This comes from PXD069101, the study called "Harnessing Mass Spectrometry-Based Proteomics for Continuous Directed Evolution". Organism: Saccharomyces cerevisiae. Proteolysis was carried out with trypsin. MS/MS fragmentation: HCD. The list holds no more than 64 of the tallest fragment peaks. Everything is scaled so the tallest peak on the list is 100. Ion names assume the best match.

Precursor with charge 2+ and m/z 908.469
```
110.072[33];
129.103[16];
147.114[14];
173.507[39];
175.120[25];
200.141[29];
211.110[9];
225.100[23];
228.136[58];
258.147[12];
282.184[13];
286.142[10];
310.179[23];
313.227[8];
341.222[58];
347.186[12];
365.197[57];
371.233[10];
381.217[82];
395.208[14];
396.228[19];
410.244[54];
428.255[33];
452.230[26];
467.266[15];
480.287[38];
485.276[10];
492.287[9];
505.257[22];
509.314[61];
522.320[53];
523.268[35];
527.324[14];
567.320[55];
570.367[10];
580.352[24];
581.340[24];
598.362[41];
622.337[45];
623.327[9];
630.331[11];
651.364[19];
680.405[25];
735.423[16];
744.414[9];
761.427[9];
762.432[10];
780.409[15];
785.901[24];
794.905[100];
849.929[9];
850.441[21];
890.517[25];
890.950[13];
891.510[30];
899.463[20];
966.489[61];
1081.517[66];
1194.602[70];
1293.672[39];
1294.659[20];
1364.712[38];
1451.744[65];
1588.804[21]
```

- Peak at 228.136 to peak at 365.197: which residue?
  The interval measures 137.061 and matches histidine (H), residue mass 137.059.

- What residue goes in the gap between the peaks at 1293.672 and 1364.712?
  The step is 71.040; alanine (A) has residue mass 71.037 and matches it.

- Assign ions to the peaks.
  {"110.072": "imm H", "175.120": "y1", "200.141": "a2", "211.110": "b2-NH3", "225.100": "internal-HS", "228.136": "b2", "258.147": "internal-SAV", "347.186": "b3-H2O", "365.197": "b3", "371.233": "internal-SAVI", "395.208": "internal-HSAV", "452.230": "b4", "505.257": "b5-H2O", "522.320": "y4", "523.268": "b5", "622.337": "b6", "651.364": "y5", "735.423": "b7", "780.409": "y6", "785.901": "y13-H2O++", "794.905": "y13++", "849.929": "y14-H2O++", "899.463": "p-H2O++", "966.489": "y7", "1081.517": "y8", "1194.602": "y9", "1293.672": "y10", "1364.712": "y11", "1451.744": "y12", "1588.804": "y13"}

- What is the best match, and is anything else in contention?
  VQHSAVIDWEEPIHR
Probability: 99%

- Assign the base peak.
  m/z 794.905 is y13++: the last 13 residues (HSAVIDWEEPIHR), charge 2+.

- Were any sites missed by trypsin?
  Missed sites: 0.

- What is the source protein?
  Alpha-ketoglutarate-dependent sulfonate dioxygenase (JLP1, Q12358), residues 365 to 379.